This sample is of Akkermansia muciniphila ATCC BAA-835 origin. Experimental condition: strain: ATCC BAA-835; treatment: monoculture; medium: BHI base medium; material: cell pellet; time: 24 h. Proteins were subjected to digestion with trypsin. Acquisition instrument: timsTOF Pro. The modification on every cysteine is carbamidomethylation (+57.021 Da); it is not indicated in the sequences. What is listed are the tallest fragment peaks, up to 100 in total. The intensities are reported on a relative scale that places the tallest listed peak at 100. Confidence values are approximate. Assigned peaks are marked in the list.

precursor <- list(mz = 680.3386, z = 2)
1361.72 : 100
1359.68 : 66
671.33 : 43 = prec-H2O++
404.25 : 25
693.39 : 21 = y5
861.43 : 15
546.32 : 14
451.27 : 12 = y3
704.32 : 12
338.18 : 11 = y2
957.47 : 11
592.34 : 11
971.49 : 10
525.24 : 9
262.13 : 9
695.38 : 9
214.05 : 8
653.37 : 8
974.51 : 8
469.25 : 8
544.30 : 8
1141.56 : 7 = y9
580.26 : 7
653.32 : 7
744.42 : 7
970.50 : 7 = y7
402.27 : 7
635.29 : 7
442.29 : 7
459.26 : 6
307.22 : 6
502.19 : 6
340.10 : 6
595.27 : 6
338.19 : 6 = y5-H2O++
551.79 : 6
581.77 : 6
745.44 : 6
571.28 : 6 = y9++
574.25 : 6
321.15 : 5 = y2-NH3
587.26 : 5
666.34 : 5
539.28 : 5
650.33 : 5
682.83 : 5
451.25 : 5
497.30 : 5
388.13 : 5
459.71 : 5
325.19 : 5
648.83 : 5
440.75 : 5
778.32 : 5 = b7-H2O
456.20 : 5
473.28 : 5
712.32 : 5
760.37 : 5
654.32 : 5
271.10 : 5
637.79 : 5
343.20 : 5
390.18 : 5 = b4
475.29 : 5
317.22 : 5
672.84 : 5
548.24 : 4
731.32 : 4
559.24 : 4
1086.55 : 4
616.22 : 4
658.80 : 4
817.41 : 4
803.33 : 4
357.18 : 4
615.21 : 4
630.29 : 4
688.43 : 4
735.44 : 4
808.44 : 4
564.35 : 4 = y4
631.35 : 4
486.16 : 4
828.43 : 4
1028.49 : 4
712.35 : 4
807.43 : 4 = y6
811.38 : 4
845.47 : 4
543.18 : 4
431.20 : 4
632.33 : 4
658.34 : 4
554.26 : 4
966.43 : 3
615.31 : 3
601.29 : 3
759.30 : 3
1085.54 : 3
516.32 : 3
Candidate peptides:
1) FANGYNELLYR | 0.99
Mods: none
Mass error: +0.5 ppm
Intensity explained: 17%
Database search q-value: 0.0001